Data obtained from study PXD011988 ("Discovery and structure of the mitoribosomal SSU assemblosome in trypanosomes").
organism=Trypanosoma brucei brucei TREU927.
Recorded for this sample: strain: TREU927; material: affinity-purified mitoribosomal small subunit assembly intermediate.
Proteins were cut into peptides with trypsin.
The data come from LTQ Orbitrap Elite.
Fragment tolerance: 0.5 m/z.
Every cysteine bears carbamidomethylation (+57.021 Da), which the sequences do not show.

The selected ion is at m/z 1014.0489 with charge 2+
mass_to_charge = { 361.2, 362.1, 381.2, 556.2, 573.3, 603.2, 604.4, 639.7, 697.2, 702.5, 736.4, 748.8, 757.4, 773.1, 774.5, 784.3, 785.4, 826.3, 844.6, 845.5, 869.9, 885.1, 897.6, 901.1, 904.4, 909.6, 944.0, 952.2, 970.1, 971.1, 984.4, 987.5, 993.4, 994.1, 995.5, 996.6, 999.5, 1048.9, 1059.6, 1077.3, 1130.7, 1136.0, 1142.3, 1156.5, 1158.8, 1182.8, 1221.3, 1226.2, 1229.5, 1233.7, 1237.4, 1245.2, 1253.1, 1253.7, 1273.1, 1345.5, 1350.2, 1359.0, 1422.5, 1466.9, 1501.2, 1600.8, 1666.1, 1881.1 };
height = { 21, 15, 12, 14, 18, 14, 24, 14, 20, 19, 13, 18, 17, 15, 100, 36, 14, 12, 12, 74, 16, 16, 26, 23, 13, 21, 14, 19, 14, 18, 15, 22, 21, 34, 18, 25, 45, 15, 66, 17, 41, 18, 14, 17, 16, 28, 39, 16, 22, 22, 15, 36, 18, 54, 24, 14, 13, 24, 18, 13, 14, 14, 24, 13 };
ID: IVDVEIDLADVAGLIEGASK
How sure: almost certain
Molecular formula: C89H151N21O32; Calculated monoisotopic mass: 2026.0834 Da; Share of listed intensity explained: 35%; From protein: GTP binding protein, putative (28H13.470, Q586V0); Order not shown by the fragments: I1-V4, E5-D7, D10-V11, G13-L14, I15-S19
Peak assignments:
604.4  y6
757.4  y8-NH3
774.5  y8
784.3  b7
785.4  b7+i
845.5  y9
897.6  b8
1059.6  y11
1130.7  y12
1182.8  b11
1253.7  b12
1600.8  y16
1881.1  b19